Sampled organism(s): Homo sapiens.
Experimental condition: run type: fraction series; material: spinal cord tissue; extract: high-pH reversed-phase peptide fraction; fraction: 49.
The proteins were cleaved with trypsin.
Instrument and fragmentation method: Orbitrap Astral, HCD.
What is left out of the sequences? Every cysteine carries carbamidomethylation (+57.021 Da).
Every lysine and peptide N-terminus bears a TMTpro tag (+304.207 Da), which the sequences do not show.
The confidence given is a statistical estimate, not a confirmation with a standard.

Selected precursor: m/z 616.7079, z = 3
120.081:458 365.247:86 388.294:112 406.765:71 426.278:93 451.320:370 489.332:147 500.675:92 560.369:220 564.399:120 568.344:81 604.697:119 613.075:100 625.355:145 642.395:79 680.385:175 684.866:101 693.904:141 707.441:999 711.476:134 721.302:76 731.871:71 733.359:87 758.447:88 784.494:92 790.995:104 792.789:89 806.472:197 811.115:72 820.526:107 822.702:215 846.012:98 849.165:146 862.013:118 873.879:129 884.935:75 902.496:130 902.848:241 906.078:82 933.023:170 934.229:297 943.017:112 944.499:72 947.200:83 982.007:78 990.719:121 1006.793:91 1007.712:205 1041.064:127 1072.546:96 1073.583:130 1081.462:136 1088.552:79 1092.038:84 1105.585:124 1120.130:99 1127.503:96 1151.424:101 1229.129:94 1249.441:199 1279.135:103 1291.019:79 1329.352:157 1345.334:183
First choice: LAAFLESTFLK
Certainty: 99%
Theoretical neutral mass: 1847.1054 Da; Error: -1.9 ppm; Matched intensity: 31%; Backbone bonds with an ion: 8 of 10
Explained peaks: 451.320 = y1, 564.399 = y2, 711.476 = y3, 406.765 = y4^2, 680.385 = y9^2, 489.332 = b2, 560.369 = b3, 707.441 = b4, 820.526 = b5, 120.081 = immonium F